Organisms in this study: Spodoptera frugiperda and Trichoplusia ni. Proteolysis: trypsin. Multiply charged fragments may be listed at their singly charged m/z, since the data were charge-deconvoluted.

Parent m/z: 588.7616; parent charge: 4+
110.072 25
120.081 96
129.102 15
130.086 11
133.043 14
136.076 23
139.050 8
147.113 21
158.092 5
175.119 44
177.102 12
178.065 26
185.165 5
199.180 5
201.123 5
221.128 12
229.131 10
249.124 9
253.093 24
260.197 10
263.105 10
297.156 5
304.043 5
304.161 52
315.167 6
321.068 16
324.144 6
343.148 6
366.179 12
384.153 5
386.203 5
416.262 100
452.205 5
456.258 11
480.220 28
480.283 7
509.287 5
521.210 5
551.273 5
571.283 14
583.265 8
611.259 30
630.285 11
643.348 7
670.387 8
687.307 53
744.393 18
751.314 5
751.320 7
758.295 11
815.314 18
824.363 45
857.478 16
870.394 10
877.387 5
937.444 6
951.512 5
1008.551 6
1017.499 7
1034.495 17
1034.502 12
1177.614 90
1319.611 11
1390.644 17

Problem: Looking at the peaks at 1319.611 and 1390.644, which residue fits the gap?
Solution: The difference is 71.033, which corresponds to alanine (A), residue mass 71.037.

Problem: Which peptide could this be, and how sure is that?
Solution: DHINMM(+15.99)GFAGNNPLHGPNDER (0.95)

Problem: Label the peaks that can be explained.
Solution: 110.072: immonium H; 120.081: immonium F; 158.092: y1-NH3; 175.119: y1; 253.093: b2; 304.161: y2; 366.179: b3; 384.153: int GPND; 480.220: b4; 583.265: a5; 611.259: b5; 630.285: y5; 687.307: y6; 751.320: b7-CH4SO; 758.295: b6; 815.314: b7; 824.363: y7; 937.444: y8; 1034.502: y9; 1319.611: y12; 1390.644: y13

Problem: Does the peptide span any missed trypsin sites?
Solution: None.

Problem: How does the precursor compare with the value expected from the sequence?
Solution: The theoretical m/z is 588.7616, which gives an error of +0.1 ppm.

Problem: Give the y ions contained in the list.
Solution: y1, y2, y5, y6, y7, y8, y9, y12 and y13.

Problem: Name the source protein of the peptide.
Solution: Purine nucleoside phosphorylase (LOC118272792, A0A9R0EMQ3, Spodoptera frugiperda), residues 177 to 197; the same sequence is also encoded elsewhere (other genes: 1).